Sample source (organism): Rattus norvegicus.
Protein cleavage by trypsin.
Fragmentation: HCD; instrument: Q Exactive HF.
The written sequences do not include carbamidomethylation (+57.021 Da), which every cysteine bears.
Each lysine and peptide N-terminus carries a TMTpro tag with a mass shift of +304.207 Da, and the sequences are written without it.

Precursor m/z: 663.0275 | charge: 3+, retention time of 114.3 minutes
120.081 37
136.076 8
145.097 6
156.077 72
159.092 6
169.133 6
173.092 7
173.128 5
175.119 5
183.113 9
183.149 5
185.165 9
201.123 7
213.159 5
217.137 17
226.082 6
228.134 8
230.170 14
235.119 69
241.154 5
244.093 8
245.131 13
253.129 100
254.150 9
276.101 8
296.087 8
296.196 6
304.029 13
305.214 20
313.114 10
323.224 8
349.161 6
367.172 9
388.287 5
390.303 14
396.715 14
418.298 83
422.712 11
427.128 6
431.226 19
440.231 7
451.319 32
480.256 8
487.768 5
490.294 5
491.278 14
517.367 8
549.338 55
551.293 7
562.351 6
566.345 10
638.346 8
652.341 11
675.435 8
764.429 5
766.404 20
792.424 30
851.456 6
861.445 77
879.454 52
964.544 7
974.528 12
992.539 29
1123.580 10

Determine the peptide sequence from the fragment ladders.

The precursor, m/z 663.0275 with charge state 3+, has neutral mass 1986.061 Da.

From the C-terminus, the y series, with water plus one proton (19.018) as its origin:
y1 156.077: +137.059 = H
y2 253.129: +97.052 = P
y3 367.172: +114.043 = N
y4 480.256: +113.084 = L/I
y5 551.293: +71.037 = A
y6 652.341: +101.048 = T
Spacing between the final y ion and MH+: 1334.73 = an unassigned stretch

Reading the b ions from the N-terminus, with a proton (1.007) as the start:
b1 418.298: +417.291 = L/I with the terminal +304.21
b2 549.338: +131.040 = M
b4 792.424: +243.086 = maybe D + Q, or E + N, or G + W; order not shown
b5 879.454: +87.030 = S
b6 992.539: +113.085 = L/I
b7 1123.580: +131.041 = M

Given the precursor mass, the b ion at 1123.580 and the y ion at 652.341 break bonds that are 212.15 apart: maybe L/I + V; order not shown

Combined: LM<gap 243.086>SLM<gap 212.15>TALNPH. These steps give only the mass of each gap. Read L as L or I.

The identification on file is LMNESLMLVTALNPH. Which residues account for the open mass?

The gap of 243.086 is NE, calculated 243.086.
The gap of 212.15 is LV, calculated 212.152.
The whole peptide comes to 1986.060 Da, against 1986.061 measured.

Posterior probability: 0.99
Assigned peaks: 145.10 is int. TA-CO | 156.08 is y1 | 173.09 is int. TA | 173.13 is int. SL-CO | 183.11 is int. SL-H2O | 185.17 is int. LV-CO | 201.12 is int. SL | 213.16 is int. LV | 217.14 is int. LM-CO | 226.08 is int. NE-H2O | 228.13 is int. LN | 235.12 is y2-H2O | 244.09 is int. NE | 245.13 is int. LM | 253.13 is y2 | 305.21 is whole tag | 349.16 is y3-H2O | 367.17 is y3 | 390.30 is a1 | 418.30 is b1 | 480.26 is y4 | 549.34 is b2 | 551.29 is y5 | 652.34 is y6 | 764.43 is a4 | 792.42 is b4 | 851.46 is a5 | 861.45 is b5-H2O | 879.45 is b5 | 964.54 is a6 | 974.53 is b6-H2O | 992.54 is b6 | 1123.58 is b7